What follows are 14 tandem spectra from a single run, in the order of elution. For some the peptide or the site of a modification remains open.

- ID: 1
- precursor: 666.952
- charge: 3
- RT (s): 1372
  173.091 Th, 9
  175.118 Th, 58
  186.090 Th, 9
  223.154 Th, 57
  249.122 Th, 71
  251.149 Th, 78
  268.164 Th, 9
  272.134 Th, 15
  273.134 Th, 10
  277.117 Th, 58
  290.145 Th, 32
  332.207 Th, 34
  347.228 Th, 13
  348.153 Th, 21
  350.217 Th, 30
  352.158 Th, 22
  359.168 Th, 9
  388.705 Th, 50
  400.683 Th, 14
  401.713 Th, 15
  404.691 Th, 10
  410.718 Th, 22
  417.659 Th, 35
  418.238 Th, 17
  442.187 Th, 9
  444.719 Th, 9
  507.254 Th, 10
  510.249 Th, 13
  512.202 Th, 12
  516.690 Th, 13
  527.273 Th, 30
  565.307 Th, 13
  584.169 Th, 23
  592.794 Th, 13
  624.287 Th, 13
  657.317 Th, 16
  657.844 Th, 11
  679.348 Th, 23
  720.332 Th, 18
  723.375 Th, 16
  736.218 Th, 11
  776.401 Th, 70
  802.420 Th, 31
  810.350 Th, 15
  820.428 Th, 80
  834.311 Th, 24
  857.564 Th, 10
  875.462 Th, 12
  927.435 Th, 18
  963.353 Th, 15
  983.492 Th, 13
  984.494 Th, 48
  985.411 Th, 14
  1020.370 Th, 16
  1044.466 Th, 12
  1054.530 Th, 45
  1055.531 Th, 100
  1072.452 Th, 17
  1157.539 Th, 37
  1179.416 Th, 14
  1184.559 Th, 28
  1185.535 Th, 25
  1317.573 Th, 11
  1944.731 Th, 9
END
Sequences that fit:
1. HLVC(cam)NADESEPGTFKDR and an aluminium ion in place of three protons (+23.958 Da), position not fixed by the fragments 90%
Ion assignments: 175.12 y1+ | 290.15 y2+ | 418.24 y3+ | 565.31 y4+ | 723.38 y6+ | 820.43 y7+ | 410.72 y7++ | 251.15 b2+ | 350.22 b3+ | 510.25 b4+ | 624.29 b5+ | 834.31 b7+ | 417.66 b7++ | 963.35 b8+ | 1179.42 b10+ | 272.13 y2-H2O+ | 802.42 y7-H2O+ | 401.71 y7-H2O++ | 332.21 b3-H2O+ | 516.69 b9-H2O++ | 223.15 a2+

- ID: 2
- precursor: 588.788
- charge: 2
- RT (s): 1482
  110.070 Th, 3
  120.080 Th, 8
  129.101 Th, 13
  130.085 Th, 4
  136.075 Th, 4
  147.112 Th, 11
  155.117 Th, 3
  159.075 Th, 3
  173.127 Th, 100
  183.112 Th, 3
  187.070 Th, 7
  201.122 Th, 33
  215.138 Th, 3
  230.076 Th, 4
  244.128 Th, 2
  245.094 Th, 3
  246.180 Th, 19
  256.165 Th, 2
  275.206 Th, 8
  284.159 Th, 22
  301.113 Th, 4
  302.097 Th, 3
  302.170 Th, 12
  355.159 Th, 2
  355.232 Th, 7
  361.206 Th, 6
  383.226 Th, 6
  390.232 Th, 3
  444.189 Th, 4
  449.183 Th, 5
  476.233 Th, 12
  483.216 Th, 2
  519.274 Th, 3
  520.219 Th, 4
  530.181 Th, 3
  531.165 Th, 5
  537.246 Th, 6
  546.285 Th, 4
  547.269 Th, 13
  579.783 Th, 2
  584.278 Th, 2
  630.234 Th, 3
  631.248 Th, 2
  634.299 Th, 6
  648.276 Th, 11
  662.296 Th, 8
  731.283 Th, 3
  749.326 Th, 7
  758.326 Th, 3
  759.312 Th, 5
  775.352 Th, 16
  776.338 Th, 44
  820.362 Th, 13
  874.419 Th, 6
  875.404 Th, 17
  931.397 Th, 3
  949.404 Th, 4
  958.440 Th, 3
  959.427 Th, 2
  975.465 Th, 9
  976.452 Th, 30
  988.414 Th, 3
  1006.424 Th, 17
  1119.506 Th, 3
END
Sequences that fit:
1. SLTVNDAN(deam)DVK 99%
Bond coverage: 9 of 10
Ion assignments: 147.11 y1+ | 246.18 y2+ | 361.21 y3+ | 476.23 y4+ | 547.27 y5+ | 662.30 y6+ | 776.34 y7+ | 875.40 y8+ | 976.45 y9+ | 201.12 b2+ | 302.17 b3+ | 931.40 b9+ | 129.10 y1-H2O+ | 130.09 y1-NH3+ | 758.33 y7-H2O+ | 759.31 y7-NH3+ | 958.44 y9-H2O+ | 959.43 y9-NH3+ | 183.11 b2-H2O+ | 284.16 b3-H2O+ | 383.23 b4-H2O+ | 173.13 a2+ | 579.78 p-H2O++ | 159.08 int(DA-CO) | 187.07 int(DA) | 215.14 int(LT) | 230.08 int(ND) | 301.11 int(NDA) | 302.10 int(DAN(deam))

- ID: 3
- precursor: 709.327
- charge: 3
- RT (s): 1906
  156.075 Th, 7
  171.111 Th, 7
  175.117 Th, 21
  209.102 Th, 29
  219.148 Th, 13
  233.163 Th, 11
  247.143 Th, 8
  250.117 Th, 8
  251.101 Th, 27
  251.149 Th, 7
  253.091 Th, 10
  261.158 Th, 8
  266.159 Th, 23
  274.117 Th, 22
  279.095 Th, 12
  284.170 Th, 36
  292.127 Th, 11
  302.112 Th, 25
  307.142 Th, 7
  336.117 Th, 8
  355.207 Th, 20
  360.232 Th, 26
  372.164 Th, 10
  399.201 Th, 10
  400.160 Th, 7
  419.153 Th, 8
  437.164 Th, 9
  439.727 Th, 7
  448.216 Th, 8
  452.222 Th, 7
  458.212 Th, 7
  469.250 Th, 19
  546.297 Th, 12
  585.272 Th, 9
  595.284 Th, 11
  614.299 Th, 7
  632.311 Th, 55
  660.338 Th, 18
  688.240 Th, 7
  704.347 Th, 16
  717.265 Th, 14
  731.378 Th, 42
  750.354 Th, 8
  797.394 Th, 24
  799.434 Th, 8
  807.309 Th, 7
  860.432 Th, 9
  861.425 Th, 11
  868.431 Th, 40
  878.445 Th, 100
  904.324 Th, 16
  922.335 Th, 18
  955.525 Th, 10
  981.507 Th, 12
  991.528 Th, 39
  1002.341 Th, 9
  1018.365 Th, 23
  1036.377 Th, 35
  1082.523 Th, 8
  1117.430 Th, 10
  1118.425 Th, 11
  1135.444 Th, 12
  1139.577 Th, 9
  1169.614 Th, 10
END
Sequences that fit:
1. (ac)-NYKDEDDNVIFVYNAHK 85%
Bond coverage: 11 of 16
Ion assignments: 284.17 y2+ | 355.21 y3+ | 469.25 y4+ | 632.31 y5+ | 731.38 y6+ | 878.45 y7+ | 439.73 y7++ | 991.53 y8+ | 660.34 y11++ | 448.22 b3+ | 807.31 b6+ | 922.34 b7+ | 1036.38 b8+ | 1135.44 b9+ | 266.16 y2-H2O+ | 452.22 y4-NH3+ | 861.43 y7-NH3+ | 302.11 b2-H2O+ | 904.32 b7-H2O+ | 1018.37 b8-H2O+ | 1117.43 b9-H2O+ | 1118.43 b9-NH3+ | 292.13 a2+ | 209.10 int(AH) | 219.15 int(FV-CO) | 233.16 int(IF-CO) | 247.14 int(FV) | 261.16 int(IF)

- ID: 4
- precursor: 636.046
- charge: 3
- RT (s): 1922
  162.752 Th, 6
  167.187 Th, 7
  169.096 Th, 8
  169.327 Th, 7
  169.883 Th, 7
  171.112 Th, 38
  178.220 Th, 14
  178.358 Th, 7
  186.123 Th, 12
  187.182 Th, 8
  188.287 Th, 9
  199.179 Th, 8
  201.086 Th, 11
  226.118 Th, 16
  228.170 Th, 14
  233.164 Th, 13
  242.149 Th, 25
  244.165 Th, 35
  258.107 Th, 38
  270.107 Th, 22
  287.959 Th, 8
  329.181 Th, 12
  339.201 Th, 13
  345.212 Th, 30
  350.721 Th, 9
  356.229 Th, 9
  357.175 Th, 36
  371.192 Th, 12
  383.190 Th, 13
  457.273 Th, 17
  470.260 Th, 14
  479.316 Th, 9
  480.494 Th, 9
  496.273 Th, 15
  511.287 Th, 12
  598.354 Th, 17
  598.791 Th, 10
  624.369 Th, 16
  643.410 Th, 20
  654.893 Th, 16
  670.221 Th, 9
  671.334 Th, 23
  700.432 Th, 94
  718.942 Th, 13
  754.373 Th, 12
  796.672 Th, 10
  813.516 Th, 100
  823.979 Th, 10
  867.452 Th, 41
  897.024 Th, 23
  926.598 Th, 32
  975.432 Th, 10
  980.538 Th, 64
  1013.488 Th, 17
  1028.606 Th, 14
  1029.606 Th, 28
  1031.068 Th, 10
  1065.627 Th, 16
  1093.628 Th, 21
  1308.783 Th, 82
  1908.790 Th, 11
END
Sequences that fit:
1. IGAEVKPGDILIGK(cam)ITPK 75%
Ion assignments: 244.17 y2+ | 345.21 y3+ | 643.41 y5+ | 700.43 y6+ | 350.72 y6++ | 813.52 y7+ | 926.60 y8+ | 1308.78 y12+ | 654.89 y12++ | 718.94 y13++ | 897.02 y17++ | 171.11 b2+ | 242.15 b3+ | 371.19 b4+ | 470.26 b5+ | 598.35 b6+ | 867.45 b9+ | 980.54 b10+ | 1093.63 b11+ | 339.20 b7-H2O++ | 1065.63 a11+ | 201.09 int(AE) | 228.17 int(VK) | 258.11 int(GAE) | 270.11 int(PGD) | 356.23 int(IGK(cam)) | 357.18 int(GAEV) | 383.19 int(PGDI) | 457.27 int(GK(cam)IT) | 496.27 int(PGDIL)

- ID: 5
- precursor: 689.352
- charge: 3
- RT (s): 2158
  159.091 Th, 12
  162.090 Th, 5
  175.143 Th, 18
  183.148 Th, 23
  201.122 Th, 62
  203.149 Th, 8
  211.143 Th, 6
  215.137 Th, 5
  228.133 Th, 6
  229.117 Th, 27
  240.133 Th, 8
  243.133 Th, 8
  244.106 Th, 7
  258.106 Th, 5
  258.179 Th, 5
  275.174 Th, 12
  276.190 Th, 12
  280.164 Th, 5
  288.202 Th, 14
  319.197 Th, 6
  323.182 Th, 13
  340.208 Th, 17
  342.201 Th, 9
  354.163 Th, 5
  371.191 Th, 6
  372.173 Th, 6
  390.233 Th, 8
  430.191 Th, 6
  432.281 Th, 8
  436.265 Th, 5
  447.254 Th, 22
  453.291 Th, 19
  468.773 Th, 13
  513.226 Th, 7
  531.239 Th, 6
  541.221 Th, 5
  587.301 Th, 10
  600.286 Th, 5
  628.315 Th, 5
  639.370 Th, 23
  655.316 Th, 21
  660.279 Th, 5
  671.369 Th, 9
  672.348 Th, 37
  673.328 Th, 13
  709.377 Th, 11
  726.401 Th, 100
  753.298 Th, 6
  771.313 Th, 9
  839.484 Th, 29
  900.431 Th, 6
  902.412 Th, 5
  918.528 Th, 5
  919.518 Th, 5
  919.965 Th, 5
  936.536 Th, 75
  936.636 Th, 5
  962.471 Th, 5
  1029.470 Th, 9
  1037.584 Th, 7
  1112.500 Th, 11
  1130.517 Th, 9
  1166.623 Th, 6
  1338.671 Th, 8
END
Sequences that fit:
1. DLIEEKGDETPISWLHR(me2) 90%
Bond coverage: 13 of 16
Ion assignments: 203.15 y1+ | 340.21 y2+ | 453.29 y3+ | 639.37 y4+ | 726.40 y5+ | 839.48 y6+ | 936.54 y7+ | 468.77 y7++ | 1037.58 y8+ | 1166.62 y9+ | 1338.67 y11+ | 229.12 b2+ | 342.20 b3+ | 600.29 b5+ | 900.43 b8+ | 1029.47 b9+ | 1130.52 b10+ | 323.18 y2-NH3+ | 436.27 y3-NH3+ | 709.38 y5-NH3+ | 918.53 y7-H2O+ | 919.52 y7-NH3+ | 1112.50 b10-H2O+ | 201.12 a2+ | 183.15 int(PI-CO) | 211.14 int(PI) | 215.14 int(IE-CO) | 243.13 int(IE) | 354.16 int(IEE-H2O) | 372.17 int(IEE) | 430.19 int(EKGD) | 159.09 Imm-W

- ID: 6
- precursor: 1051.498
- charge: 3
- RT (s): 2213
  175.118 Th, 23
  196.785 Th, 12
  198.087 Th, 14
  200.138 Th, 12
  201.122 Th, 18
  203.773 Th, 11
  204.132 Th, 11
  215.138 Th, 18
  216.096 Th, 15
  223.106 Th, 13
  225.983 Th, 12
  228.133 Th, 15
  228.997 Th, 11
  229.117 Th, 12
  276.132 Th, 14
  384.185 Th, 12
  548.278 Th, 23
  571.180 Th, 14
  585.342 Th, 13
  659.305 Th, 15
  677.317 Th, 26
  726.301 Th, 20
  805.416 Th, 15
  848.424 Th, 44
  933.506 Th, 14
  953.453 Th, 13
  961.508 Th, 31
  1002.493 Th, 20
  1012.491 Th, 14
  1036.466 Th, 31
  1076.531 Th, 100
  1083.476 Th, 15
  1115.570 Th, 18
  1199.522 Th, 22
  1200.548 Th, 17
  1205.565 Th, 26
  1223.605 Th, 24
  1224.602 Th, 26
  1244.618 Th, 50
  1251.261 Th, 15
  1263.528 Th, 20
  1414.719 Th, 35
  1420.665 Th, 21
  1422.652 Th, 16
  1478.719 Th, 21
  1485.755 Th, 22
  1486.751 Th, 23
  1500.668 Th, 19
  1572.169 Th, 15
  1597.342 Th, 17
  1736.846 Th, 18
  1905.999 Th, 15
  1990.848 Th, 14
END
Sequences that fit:
1. RAEFSSGILDFQ(deam)SYAGIEINM(ox)KEQSASR via the M+1 peak 60%
2. RAEFSSGILDFQSYAGIEIN(deam)M(ox)KEQSASR via the M+1 peak 25%
3. RAEFSSGILDFQSYAGIEINM(ox)KEQSASR via the M+2 peak 5%
The 1 Da shift has two readings: isotope or deamidation.
Ion assignments, assuming the first: 175.12 y1+ | 548.28 y5+ | 677.32 y6+ | 805.42 y7+ | 1478.72 y13+ | 848.42 b8+ | 961.51 b9+ | 1076.53 b10+ | 1223.61 b11+ | 659.31 y6-H2O+ | 1002.49 y9-CH4SO+ | 1115.57 y10-CH4SO+ | 1244.62 y11-CH4SO+ | 1414.72 y13-CH4SO+ | 1485.76 y14-CH4SO+ | 1422.65 b13-NH3+ | 1224.60 b11+ iso1 | 1486.75 y14-CH4SO+ iso1

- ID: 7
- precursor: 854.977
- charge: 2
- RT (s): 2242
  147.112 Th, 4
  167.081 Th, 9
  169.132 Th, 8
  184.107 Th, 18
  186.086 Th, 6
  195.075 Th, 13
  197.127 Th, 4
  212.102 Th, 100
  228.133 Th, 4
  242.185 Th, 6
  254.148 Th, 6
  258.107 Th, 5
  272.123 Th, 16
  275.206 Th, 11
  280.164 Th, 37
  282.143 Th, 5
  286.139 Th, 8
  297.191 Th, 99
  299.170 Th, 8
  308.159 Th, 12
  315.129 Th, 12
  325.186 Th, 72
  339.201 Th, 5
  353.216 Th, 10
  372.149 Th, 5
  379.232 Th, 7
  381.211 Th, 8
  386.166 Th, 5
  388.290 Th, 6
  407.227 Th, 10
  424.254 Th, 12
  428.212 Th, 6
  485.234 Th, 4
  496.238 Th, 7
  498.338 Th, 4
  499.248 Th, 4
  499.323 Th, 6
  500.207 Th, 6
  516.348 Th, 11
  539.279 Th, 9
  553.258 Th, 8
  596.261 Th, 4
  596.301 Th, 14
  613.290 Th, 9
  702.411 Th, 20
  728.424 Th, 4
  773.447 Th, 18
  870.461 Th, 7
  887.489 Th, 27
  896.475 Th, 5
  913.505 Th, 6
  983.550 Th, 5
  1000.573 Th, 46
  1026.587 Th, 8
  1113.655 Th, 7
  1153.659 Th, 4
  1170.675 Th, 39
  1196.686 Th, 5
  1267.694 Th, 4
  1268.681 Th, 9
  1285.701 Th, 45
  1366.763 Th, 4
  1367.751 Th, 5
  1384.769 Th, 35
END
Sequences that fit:
1. (+26)-QGIVDGILNAGEQLKK 90%
Bond coverage: 13 of 15
Ion assignments: 147.11 y1+ | 275.21 y2+ | 388.29 y3+ | 516.35 y4+ | 702.41 y6+ | 773.45 y7+ | 887.49 y8+ | 1000.57 y9+ | 1113.66 y10+ | 1170.68 y11+ | 1285.70 y12+ | 1384.77 y13+ | 212.10 b2+ | 325.19 b3+ | 424.25 b4+ | 539.28 b5+ | 596.30 b6+ | 498.34 y4-H2O+ | 499.32 y4-NH3+ | 870.46 y8-NH3+ | 983.55 y9-NH3+ | 1153.66 y11-NH3+ | 1267.69 y12-H2O+ | 1268.68 y12-NH3+ | 1366.76 y13-H2O+ | 1367.75 y13-NH3+ | 195.08 b2-NH3+ | 308.16 b3-NH3+ | 407.23 b4-NH3+ | 184.11 a2+ | 297.19 a3+ | 186.09 int(NA) | 228.13 int(LN) | 242.19 int(LK) | 258.11 int(EQ) | 272.12 int(VDG) | 286.14 int(DGI) | 299.17 int(LNA) | 315.13 int(GEQ) | 372.15 int(NAGE) | 386.17 int(AGEQ) | 428.21 int(GEQL)

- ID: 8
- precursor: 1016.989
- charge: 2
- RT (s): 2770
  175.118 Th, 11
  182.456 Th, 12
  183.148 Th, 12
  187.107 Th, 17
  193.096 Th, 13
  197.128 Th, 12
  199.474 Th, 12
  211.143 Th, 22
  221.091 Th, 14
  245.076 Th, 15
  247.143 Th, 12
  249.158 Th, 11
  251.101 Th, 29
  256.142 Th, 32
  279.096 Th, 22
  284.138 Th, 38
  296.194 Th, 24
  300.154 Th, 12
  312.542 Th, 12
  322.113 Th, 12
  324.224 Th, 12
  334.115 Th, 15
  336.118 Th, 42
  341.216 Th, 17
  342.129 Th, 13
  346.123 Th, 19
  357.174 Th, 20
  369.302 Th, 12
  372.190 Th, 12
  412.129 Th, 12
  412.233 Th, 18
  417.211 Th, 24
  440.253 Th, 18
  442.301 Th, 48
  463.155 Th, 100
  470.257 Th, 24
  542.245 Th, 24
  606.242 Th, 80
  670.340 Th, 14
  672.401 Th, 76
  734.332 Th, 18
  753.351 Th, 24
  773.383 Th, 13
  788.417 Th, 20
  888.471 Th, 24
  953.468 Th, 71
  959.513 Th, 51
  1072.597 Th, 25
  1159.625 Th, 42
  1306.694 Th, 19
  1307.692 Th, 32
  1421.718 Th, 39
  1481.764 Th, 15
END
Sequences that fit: unknown

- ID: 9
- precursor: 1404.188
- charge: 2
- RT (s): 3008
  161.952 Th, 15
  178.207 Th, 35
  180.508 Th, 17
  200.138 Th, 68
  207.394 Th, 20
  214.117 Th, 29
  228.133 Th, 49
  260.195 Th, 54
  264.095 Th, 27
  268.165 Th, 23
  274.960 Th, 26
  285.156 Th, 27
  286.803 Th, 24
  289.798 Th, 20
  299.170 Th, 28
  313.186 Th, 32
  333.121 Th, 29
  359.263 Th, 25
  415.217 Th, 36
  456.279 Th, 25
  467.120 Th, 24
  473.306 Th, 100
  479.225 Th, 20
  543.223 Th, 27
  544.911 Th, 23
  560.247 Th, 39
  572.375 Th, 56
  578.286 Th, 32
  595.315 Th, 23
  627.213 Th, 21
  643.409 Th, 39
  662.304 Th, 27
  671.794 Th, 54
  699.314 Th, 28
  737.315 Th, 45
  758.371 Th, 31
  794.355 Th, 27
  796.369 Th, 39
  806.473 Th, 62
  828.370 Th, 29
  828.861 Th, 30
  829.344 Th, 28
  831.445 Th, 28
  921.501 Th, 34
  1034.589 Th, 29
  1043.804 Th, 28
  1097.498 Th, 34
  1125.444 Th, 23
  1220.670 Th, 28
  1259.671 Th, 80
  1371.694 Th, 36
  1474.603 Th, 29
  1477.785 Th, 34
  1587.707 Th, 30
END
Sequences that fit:
1. NIANM(ox)VVHSDMN(deam)MLSVLDYAVNVLK 75%
2. NIANM(ox)VVHSDMNMLSVLDYAVNVLK via the M+1 peak 15%
The 1 Da shift has two readings: isotope or deamidation.
Ion assignments, assuming the first: 260.20 y2+ | 359.26 y3+ | 473.31 y4+ | 572.38 y5+ | 643.41 y6+ | 806.47 y7+ | 921.50 y8+ | 1034.59 y9+ | 228.13 b2+ | 299.17 b3+ | 560.25 b5+ | 1097.50 b10+ | 1474.60 b13+ | 794.36 b14++ | 456.28 y4-NH3+ | 543.22 b5-NH3+ | 595.32 b6-CH4SO+ | 831.45 b8-CH4SO+ | 828.86 b15-H2O++ | 829.34 b15-NH3++ | 200.14 a2+ | 214.12 int(VN) | 285.16 int(AVN) | 313.19 int(VNV) | 333.12 int(ANM(ox)) | 415.22 int(SVLD)

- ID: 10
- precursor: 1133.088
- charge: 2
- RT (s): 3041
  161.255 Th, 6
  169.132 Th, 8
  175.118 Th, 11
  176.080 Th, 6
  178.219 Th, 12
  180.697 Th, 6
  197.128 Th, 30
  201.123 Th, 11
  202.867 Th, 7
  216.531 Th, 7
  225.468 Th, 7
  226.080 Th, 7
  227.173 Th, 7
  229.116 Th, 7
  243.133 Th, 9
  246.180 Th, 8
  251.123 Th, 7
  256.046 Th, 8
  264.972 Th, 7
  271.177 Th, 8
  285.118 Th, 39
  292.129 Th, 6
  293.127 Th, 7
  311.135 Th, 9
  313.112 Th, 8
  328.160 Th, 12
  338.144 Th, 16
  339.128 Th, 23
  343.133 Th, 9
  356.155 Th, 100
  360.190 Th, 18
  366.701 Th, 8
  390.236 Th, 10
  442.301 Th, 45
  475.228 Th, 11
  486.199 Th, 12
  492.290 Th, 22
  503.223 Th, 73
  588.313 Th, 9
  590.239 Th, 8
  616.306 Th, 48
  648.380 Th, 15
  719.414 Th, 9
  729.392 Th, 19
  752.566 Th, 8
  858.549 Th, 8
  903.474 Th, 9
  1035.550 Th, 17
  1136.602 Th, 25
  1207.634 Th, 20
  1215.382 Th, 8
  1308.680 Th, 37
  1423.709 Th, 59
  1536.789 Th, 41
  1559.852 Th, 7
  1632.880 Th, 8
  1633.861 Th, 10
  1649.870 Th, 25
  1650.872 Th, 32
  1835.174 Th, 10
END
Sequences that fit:
1. (+26)-SNGAFILIDTATNTTAGVGFIR 85%
Bond coverage: 14 of 21
Ion assignments: 175.12 y1+ | 492.29 y4+ | 648.38 y6+ | 719.41 y7+ | 1035.55 y10+ | 1136.60 y11+ | 1207.63 y12+ | 1308.68 y13+ | 1423.71 y14+ | 1536.79 y15+ | 1649.87 y16+ | 285.12 b3+ | 356.16 b4+ | 503.22 b5+ | 616.31 b6+ | 729.39 b7+ | 271.18 y2-NH3+ | 338.14 b4-H2O+ | 339.13 b4-NH3+ | 486.20 b5-NH3+ | 328.16 a4+ | 475.23 a5+ | 588.31 a6+ | 201.12 int(ID-CO) | 227.17 int(IL) | 229.12 int(ID) | 1650.87 y16+ iso1

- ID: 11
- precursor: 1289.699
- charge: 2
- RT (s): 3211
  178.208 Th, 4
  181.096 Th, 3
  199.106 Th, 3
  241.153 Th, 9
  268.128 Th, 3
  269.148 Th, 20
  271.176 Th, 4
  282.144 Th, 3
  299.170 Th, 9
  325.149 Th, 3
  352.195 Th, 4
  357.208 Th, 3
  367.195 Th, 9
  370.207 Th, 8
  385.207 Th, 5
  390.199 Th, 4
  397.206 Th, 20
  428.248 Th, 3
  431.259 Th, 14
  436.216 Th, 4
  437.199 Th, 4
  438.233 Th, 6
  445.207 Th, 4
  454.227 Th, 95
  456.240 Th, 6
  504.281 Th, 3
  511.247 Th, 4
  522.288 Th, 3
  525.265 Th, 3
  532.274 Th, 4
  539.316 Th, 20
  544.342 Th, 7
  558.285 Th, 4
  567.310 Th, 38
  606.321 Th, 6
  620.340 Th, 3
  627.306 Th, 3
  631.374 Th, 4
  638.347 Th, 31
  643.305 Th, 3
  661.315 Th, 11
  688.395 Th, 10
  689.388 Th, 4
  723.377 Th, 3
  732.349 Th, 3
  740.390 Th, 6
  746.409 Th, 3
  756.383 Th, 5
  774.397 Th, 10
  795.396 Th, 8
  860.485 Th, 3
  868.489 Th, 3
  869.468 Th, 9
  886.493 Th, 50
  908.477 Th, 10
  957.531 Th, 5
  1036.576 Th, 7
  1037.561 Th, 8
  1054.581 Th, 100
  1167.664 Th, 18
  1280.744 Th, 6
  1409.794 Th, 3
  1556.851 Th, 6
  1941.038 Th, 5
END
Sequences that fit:
1. (+26)-IEQGLAPTSVFELLPAPTGSIGNIK 90%
Bond coverage: 16 of 24
Ion assignments: 431.26 y4+ | 544.34 y5+ | 631.37 y6+ | 688.40 y7+ | 886.49 y9+ | 957.53 y10+ | 1054.58 y11+ | 1167.66 y12+ | 1280.74 y13+ | 1409.79 y14+ | 1556.85 y15+ | 269.15 b2+ | 397.21 b3+ | 454.23 b4+ | 567.31 b5+ | 638.35 b6+ | 357.21 y3-NH3+ | 868.49 y9-H2O+ | 869.47 y9-NH3+ | 1036.58 y11-H2O+ | 1037.56 y11-NH3+ | 436.22 b4-H2O+ | 437.20 b4-NH3+ | 620.34 b6-H2O+ | 241.15 a2+ | 539.32 a5+ | 181.10 int(PT-H2O) | 199.11 int(PT) | 299.17 int(QGL) | 367.20 int(PAPT) | 370.21 int(QGLA) | 385.21 int(PTSV) | 390.20 int(FEL) | 456.24 int(PTGSI) | 511.25 int(PAPTGS) | 532.27 int(PTSVF) | 661.32 int(PTSVFE)

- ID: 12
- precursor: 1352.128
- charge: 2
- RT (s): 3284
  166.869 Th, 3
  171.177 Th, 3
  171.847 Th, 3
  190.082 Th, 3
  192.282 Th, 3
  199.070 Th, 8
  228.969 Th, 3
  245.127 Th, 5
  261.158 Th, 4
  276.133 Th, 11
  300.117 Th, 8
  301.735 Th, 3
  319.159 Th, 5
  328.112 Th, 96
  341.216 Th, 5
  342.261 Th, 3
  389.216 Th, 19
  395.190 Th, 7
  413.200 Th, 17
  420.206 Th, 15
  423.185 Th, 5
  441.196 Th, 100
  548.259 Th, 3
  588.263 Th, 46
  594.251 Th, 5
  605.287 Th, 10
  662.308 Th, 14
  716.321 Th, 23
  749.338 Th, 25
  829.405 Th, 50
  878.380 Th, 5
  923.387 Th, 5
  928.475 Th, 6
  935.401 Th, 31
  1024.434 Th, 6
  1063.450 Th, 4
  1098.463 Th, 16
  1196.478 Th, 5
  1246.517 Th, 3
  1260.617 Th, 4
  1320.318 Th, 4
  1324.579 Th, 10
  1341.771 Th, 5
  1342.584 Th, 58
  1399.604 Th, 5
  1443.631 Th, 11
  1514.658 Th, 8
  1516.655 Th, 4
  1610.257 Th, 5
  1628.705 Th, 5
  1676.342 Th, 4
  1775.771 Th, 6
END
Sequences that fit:
1. (+26)-DGEIFQLVFNATPFYGESGGQTGDK 90%
Bond coverage: 20 of 24
Ion assignments: 319.16 y3+ | 420.21 y4+ | 548.26 y5+ | 605.29 y6+ | 662.31 y7+ | 749.34 y8+ | 878.38 y9+ | 935.40 y10+ | 1098.46 y11+ | 1342.58 y13+ | 1443.63 y14+ | 1514.66 y15+ | 1628.71 y16+ | 1775.77 y17+ | 199.07 b2+ | 328.11 b3+ | 441.20 b4+ | 588.26 b5+ | 716.32 b6+ | 829.41 b7+ | 928.48 b8+ | 1260.62 b11+ | 1324.58 y13-H2O+ | 423.19 b4-H2O+ | 300.12 a3+ | 413.20 a4+ | 245.13 int(PF) | 261.16 int(IF) | 276.13 int(FQ) | 341.22 int(QLV) | 389.22 int(IFQ) | 594.25 int(PFYGE)

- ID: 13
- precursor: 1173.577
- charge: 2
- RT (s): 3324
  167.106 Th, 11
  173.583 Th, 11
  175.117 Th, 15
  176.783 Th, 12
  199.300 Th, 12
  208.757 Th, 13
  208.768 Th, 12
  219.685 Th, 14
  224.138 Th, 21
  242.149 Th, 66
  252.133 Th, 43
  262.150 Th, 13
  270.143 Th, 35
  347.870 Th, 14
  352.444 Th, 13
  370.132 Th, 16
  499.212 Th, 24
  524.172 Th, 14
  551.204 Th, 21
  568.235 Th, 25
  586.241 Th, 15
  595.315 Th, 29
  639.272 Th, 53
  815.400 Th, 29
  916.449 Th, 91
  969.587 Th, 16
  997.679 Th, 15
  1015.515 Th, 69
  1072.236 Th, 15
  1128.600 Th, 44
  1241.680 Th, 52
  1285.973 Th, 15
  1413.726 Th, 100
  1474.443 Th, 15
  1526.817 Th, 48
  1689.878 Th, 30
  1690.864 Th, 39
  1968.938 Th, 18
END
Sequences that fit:
1. (ac)-NINDSAYLGDLLVTGYSVFSR 80%
Ion assignments: 175.12 y1+ | 262.15 y2+ | 595.32 y5+ | 815.40 y7+ | 916.45 y8+ | 1015.52 y9+ | 1128.60 y10+ | 1241.68 y11+ | 1413.73 y13+ | 1526.82 y14+ | 1689.88 y15+ | 270.14 b2+ | 499.21 b4+ | 586.24 b5+ | 252.13 b2-H2O+ | 568.24 b5-H2O+ | 639.27 b6-H2O+ | 242.15 a2+

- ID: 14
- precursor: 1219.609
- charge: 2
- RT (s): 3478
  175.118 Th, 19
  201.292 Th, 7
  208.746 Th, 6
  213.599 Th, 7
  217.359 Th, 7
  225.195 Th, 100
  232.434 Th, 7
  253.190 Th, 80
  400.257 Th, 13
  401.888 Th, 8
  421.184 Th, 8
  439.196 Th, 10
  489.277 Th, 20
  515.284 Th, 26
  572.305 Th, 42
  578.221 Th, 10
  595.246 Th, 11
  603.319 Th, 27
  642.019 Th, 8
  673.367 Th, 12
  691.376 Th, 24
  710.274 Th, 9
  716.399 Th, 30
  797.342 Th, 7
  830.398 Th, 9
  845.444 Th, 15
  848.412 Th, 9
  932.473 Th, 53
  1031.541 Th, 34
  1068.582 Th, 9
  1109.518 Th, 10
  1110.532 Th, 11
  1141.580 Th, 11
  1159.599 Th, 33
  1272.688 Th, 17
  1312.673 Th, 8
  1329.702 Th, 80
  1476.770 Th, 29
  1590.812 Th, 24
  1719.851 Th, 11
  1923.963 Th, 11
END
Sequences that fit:
1. (+26)-LLFDGFENFGLQVSEINGGSLR 90%
Bond coverage: 17 of 21
Ion assignments: 175.12 y1+ | 489.28 y5+ | 603.32 y6+ | 716.40 y7+ | 845.44 y8+ | 932.47 y9+ | 1031.54 y10+ | 1159.60 y11+ | 1272.69 y12+ | 1329.70 y13+ | 1476.77 y14+ | 1590.81 y15+ | 1719.85 y16+ | 1923.96 y18+ | 253.19 b2+ | 400.26 b3+ | 515.28 b4+ | 572.31 b5+ | 848.41 b7+ | 1109.52 b9+ | 1141.58 y11-H2O+ | 1312.67 y13-NH3+ | 830.40 b7-H2O+ | 225.20 a2+

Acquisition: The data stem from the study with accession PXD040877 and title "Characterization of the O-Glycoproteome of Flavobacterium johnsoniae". This one is from Flavobacterium johnsoniae UW101. The sample: strain: UW101; material: soluble fraction; extract: SDS-PAGE gel bands, trypsin digest. The sample was digested using trypsin. Run on Orbitrap Fusion Lumos.